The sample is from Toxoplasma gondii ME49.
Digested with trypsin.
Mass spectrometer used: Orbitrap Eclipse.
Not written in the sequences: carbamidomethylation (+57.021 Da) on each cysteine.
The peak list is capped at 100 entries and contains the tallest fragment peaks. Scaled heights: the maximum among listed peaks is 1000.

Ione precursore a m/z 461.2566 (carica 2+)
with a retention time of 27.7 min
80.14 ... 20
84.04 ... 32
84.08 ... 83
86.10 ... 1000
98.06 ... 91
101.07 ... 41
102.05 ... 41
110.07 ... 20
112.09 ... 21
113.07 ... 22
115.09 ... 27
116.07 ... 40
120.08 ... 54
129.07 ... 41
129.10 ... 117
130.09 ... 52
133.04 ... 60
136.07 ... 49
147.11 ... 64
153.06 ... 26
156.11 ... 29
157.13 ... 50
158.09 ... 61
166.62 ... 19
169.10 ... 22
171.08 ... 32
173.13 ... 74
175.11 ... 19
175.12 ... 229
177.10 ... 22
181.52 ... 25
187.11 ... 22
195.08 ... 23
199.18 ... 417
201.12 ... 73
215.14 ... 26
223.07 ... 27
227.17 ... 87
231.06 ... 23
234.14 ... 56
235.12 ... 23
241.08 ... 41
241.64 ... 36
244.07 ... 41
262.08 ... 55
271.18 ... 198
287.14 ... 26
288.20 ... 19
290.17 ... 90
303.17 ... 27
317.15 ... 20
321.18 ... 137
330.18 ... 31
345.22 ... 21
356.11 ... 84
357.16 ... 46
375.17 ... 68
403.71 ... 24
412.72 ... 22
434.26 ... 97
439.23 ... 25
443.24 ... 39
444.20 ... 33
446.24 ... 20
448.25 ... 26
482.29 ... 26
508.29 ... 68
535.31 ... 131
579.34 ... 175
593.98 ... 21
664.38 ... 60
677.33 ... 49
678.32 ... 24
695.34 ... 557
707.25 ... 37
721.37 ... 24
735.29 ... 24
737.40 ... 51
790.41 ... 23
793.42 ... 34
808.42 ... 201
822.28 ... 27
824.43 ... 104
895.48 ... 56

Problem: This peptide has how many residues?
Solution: Residues: 8.

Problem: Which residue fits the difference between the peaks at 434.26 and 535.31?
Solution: The spacing of 101.05 matches threonine (T), whose residue mass is 101.05.

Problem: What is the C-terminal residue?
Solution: Lysine (K)

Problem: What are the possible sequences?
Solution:
- LLCTLSSK, probability 99%

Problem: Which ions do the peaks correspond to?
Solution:
- 147.11: y1
- 234.14: y2
- 321.18: y3
- 434.26: y4
- 535.31: y5
- 695.34: y6
- 808.42: y7
- 227.17: b2
- 129.10: y1-H2O
- 130.09: y1-NH3
- 303.17: y3-H2O
- 677.33: y6-H2O
- 790.41: y7-H2O
- 199.18: a2
- 173.13: internal-LS-CO
- 201.12: internal-LS
- 215.14: internal-TL
- 244.07: internal-CT-H2O
- 262.08: internal-CT
- 357.16: internal-LCT-H2O
- 375.17: internal-LCT
- 84.08: K-NH3 immonium
- 86.10: L/I immonium
- 133.04: C(cam) immonium

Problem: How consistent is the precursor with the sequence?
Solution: The computed m/z is 461.2573; the error is therefore -1.6 ppm.

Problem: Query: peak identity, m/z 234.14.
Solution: At m/z 234.14 the ion is y2, which denotes the last 2 residues (SK), charge 1+.